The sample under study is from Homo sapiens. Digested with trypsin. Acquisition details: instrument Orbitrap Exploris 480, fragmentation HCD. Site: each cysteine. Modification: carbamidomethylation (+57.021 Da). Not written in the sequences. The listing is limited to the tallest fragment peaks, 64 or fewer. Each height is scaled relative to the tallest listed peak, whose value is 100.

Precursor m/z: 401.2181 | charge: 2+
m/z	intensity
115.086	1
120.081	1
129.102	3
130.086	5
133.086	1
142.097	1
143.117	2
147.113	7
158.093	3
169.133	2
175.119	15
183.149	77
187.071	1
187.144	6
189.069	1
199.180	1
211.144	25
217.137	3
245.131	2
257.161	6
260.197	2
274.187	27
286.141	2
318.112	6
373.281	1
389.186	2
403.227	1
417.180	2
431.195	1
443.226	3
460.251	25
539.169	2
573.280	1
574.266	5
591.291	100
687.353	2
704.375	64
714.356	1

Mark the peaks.
y1-17 at 158.093; y1 at 175.119; a2 at 183.149; internal-GE at 187.071; internal-MG at 189.069; b2 at 211.144; internal-LM-28 at 217.137; internal-LM at 245.131; y2-17 at 257.161; y2 at 274.187; internal-GEV at 286.141; internal-MGE at 318.112; y3 at 403.227; internal-MGEV at 417.180; internal-LMGE at 431.195; y4-17 at 443.226; y4 at 460.251; y5-18 at 573.280; y5-17 at 574.266; y5 at 591.291; y6-17 at 687.353; y6 at 704.375

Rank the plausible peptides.
PLMGEVR [0.99]

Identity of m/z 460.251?
The peak at m/z 460.251 is the ion y4, which here means the last 4 residues (GEVR), charge 1+.